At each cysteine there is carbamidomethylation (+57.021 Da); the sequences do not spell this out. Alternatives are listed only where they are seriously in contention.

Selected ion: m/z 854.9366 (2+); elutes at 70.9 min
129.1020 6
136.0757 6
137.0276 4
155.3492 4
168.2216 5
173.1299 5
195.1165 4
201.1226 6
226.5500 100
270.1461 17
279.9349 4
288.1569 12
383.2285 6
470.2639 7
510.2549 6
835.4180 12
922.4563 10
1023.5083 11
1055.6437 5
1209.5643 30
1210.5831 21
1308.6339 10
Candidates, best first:
1. LSSIVGETSPLDESFK: weak, 50%
2. LSSLVGETSPLDESFK: weak, 50%
The sequence fits with Ile and with Leu.
Annotated peaks under the best match: 129.10: y1-H2O, 173.13: a2, 201.12: b2, 270.15: b3-H2O, 288.16: b3, 383.23: b4-H2O, 510.25: y4, 835.42: y7, 922.46: y8, 1023.51: y9, 1209.56: y11, 1308.63: y12

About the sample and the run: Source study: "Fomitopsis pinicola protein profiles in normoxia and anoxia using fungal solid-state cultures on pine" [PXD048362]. The sample was prepared from Fomitopsis pinicola. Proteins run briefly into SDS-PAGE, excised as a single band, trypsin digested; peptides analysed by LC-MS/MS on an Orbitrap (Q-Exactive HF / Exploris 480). The sample was digested using trypsin. Recorded on Orbitrap Exploris 480.